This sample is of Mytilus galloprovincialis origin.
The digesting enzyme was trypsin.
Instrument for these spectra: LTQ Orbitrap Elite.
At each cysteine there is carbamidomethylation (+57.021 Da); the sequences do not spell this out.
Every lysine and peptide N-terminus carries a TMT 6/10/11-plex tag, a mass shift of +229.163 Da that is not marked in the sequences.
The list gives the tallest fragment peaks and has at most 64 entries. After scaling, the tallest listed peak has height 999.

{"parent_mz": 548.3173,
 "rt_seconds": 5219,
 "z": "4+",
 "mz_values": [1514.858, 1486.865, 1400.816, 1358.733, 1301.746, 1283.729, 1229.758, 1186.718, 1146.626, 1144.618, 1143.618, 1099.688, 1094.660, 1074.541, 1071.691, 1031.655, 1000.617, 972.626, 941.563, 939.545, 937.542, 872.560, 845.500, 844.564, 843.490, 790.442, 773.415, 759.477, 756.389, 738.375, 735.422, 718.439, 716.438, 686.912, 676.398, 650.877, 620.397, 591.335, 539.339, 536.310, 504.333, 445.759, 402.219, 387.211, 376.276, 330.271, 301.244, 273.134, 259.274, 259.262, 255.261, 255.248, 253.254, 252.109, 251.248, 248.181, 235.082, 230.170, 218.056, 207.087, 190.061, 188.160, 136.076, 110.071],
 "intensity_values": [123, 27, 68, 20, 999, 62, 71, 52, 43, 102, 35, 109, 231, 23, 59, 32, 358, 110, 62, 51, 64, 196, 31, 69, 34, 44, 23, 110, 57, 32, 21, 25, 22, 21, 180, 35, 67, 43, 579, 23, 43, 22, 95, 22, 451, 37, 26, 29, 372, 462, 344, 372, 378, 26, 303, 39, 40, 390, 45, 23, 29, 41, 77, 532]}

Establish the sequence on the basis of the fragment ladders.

Neutral precursor mass: 2189.240 Da, from m/z 548.3173 at charge 4+.

The y ions, taken from the C-terminus, build up from water plus a proton (19.018):
y1 376.276: +357.258 = K(+229.16)
y2 539.339: +163.063 = Y
y3 676.398: +137.059 = H
y4 790.442: +114.044 = N
How far from the last y ion to MH+? 1399.81 = a gap (residues unknown)

Reading the b ions from the N-terminus, with a proton (1.007) as the start:
b2 402.219: +401.212 = tentatively D + G, after taking off the terminal +229.16, order unknown
b3 759.477: +357.258 = K(+229.16)
b4 872.560: +113.083 = L/I
b5 1000.617: +128.057 = Q
b6 1099.688: +99.071 = V
b7 1186.718: +87.030 = S
b8 1301.746: +115.028 = D
b9 1400.816: +99.070 = V
b10 1514.858: +114.042 = N
How far from the last b ion to MH+ minus water? 657.38 = a gap (residues unknown)

Together the steps give [401.212 Da]KLQVSDVNHYK, with each open stretch written as its mass. Each L may be isoleucine.

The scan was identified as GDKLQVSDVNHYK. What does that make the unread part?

The gap of 401.212 is (+229.16)-GD, calculated 401.211.
The peptide's calculated mass is 2189.241 Da.

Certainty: 99%
Peak labels:
mz,ion
376.28,y1
539.34,y2
676.40,y3
790.44,y4
402.22,b2
759.48,b3
872.56,b4
1000.62,b5
1099.69,b6
1186.72,b7
1301.75,b8
1400.82,b9
1514.86,b10
773.42,y4-NH3
387.21,y4-NH3²⁺
1074.54,y7-NH3
1283.73,b8-H2O
844.56,a4
972.63,a5
1071.69,a6
1486.87,a10
252.11,internal NH
110.07,imm(H)
136.08,imm(Y)
230.17,cleaved tag